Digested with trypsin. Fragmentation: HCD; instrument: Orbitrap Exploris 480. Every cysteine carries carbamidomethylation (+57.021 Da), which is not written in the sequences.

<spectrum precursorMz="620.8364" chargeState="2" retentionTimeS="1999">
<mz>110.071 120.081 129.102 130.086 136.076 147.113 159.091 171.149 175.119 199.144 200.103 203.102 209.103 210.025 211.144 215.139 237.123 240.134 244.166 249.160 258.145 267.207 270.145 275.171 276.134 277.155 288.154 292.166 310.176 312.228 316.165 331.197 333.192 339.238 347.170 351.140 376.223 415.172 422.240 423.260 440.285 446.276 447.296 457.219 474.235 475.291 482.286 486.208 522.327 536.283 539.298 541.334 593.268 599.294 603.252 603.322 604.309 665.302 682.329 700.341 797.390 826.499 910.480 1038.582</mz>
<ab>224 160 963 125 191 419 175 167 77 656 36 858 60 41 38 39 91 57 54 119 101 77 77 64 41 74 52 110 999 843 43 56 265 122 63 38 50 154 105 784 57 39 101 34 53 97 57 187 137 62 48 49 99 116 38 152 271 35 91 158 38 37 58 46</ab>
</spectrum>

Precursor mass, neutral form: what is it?
The value is 1239.658 Da, the product of (m/z − 1.00728) and 2.

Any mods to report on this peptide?
No, there is none to report.

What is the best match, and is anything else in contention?
YNHAITPLKPS
Reliability: very strong

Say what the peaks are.
203.102 (y2) | 331.197 (y3) | 541.334 (y5) | 826.499 (y8) | 482.286 (y9^2+) | 415.172 (b3) | 486.208 (b4) | 599.294 (b5) | 700.341 (b6) | 797.390 (b7) | 910.480 (b8) | 1038.582 (b9) | 682.329 (b6-18) | 339.238 (PLK internal) | 440.285 (TPLK internal) | 110.071 (immonium H) | 136.076 (immonium Y)

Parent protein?
Beta-amylase (BMY1, P10538, Glycine max), residues 455 to 465; it is shared, with other genes numbering 7.

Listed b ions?
b3, b4, b5, b6, b7, b8 and b9.

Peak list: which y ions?
y2, y3, y5, y8 and y9.